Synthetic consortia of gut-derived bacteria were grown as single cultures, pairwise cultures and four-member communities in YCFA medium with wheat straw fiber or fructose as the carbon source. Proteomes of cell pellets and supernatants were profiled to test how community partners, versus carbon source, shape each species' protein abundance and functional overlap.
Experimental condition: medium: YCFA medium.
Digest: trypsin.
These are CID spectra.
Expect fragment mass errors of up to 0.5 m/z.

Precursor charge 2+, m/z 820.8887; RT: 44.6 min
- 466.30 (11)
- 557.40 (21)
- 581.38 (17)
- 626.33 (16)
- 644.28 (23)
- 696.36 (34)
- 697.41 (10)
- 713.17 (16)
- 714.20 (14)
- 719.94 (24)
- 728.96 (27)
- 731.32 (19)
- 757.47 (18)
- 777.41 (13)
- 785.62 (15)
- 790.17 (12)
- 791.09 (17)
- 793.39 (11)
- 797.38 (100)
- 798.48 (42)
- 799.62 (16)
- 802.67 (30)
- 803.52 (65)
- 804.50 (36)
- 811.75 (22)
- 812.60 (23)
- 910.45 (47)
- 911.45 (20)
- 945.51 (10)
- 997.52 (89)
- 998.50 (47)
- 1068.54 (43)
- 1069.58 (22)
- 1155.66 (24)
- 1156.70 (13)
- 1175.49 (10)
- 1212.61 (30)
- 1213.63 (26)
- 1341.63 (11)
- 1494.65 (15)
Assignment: ALDEGSASITDDGYVK (99%)
Modifications: none | Molecular formula: C69H109N17O29 | Mass error: +3.1 ppm | Backbone bonds with an ion: 13 of 15 | Species: Butyrivibrio fibrisolvens | Stretches of unproven order: G13-V15
Assigned peaks:
- 466.30 (11) y4+
- 557.40 (21) n/a
- 581.38 (17) y5+
- 626.33 (16) b7-H2O+
- 644.28 (23) b7+
- 696.36 (34) y6+
- 697.41 (10) y6+ isotope
- 713.17 (16) n/a
- 714.20 (14) n/a
- 719.94 (24) y14-H2O++
- 728.96 (27) y14++
- 731.32 (19) b8+
- 757.47 (18) n/a
- 777.41 (13) n/a
- 785.62 (15) y15++
- 790.17 (12) n/a
- 791.09 (17) n/a
- 793.39 (11) n/a
- 797.38 (100) y7+
- 798.48 (42) y7+ isotope
- 799.62 (16) n/a
- 802.67 (30) n/a
- 803.52 (65) n/a
- 804.50 (36) n/a
- 811.75 (22) precursor-H2O++
- 812.60 (23) n/a
- 910.45 (47) y8+
- 911.45 (20) y8+ isotope
- 945.51 (10) b10+
- 997.52 (89) y9+
- 998.50 (47) y9+ isotope
- 1068.54 (43) y10+
- 1069.58 (22) y10+ isotope
- 1155.66 (24) y11+
- 1156.70 (13) y11+ isotope
- 1175.49 (10) b12+
- 1212.61 (30) y12+
- 1213.63 (26) y12+ isotope
- 1341.63 (11) y13+
- 1494.65 (15) b15+